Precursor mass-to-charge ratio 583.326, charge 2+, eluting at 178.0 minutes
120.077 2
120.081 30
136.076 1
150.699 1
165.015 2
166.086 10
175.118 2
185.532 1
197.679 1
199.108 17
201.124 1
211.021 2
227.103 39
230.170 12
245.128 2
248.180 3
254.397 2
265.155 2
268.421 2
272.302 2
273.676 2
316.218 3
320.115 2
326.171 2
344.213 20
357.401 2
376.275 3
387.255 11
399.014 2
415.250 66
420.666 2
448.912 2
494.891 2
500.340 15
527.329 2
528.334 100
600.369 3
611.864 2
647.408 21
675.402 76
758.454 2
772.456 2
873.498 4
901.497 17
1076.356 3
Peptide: [+229.1629]-NALFPEVF - 99%
Mods: a TMT 6/10/11-plex tag on the N-terminus
Elemental formula: C54[13C]4H85N10[15N]O14
Theoretical neutral mass: 1164.6382 Da
Bonds covered: 7 of 7
Protein: Mitotic interactor and substrate of PLK1 (MISP, Q8IVT2)
Species: Homo sapiens
Precursor neutral mass: 1164.637 Da
Cleavage: one end was not made by the enzyme
Annotation: 120.081 Imm-F | 166.086 y1 | 199.108 int. PE-CO | 227.103 int. PE | 230.170 cleaved tag | 245.128 int. FP | 265.155 y2 | 316.218 a1 | 326.171 int. PEV | 344.213 b1 | 387.255 a2 | 415.250 b2 | 500.340 a3 | 528.334 b3 | 647.408 a4 | 675.402 b4 | 772.456 b5 | 873.498 a6 | 901.497 b6

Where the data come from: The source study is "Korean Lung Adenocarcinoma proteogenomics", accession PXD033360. The origin of the sample is Homo sapiens. The digesting enzyme was trypsin. Instrument used: Q Exactive. Fragmentation used: HCD.